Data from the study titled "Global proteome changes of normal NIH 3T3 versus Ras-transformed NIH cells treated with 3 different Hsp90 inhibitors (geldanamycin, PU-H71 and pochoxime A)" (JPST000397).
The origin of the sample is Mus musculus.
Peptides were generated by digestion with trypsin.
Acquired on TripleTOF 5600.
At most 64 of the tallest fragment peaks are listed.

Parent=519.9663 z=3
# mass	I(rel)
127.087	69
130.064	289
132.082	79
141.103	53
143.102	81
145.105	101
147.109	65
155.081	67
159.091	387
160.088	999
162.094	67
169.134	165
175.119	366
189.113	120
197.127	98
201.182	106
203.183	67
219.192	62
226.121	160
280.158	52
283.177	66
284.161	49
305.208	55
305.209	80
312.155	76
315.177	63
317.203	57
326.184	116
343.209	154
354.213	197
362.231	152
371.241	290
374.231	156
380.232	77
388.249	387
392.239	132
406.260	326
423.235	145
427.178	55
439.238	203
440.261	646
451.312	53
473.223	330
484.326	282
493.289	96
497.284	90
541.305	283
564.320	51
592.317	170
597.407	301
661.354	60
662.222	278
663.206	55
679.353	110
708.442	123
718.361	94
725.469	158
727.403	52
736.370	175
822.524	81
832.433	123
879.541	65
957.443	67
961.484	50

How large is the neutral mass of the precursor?
1556.877 Da, found by subtracting 1.00728 from the m/z and multiplying the difference by 3.

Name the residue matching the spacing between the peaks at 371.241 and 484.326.
Between the peaks lies a gap of 113.085, matching leucine or isoleucine (L/I), for which the residue mass is 113.084.

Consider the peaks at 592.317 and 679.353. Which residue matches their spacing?
The gap is 87.036, which matches serine (S), residue mass 87.032.

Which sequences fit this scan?
[+304.2054]-SEASGPQLLPVR (0.99)

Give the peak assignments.
175.119 → y1
354.213 → y3-NH3
371.241 → y3
392.239 → b1
484.326 → y4
493.289 → a2
564.320 → a3
592.317 → b3
597.407 → y5
661.354 → b4-H2O
679.353 → b4
708.442 → y6-NH3
718.361 → b5-H2O
725.469 → y6
736.370 → b5
822.524 → y7
879.541 → y8
961.484 → b7

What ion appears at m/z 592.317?
Peak at m/z 592.317, assigned b3: the first 3 residues (SEA), charge 1+.

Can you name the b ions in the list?
b1, b3, b4, b5 and b7.

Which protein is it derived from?
NAD kinase 2, mitochondrial (Nadk2, Q8C5H8), residues 250 to 261.

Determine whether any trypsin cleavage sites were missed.
It has none.